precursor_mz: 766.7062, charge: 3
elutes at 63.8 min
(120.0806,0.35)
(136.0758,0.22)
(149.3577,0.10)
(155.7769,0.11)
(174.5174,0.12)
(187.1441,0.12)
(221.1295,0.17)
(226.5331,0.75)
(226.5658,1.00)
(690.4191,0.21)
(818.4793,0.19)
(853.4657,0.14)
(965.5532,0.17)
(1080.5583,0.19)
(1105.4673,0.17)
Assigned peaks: 120.0806 = immonium F, 136.0758 = immonium Y, 690.4191 = y6, 818.4793 = y7, 965.5532 = y8, 1080.5583 = y9, 1105.4673 = b10
Possible peptides: {"YDEGRSPGENIDFQTTILSR": "90%"}
Modified residues: none; Formula: C98H152N28O36; Precursor error: +1.9 ppm; Explained intensity: 37%; Residues the ladder does not order: Y1-N10, T15-R20

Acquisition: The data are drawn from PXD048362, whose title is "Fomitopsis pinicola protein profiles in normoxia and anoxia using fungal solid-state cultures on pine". This sample is of Fomitopsis pinicola origin. The protein sample was treated with trypsin for digestion. The mass spectrometer used for acquisition was Orbitrap Exploris 480.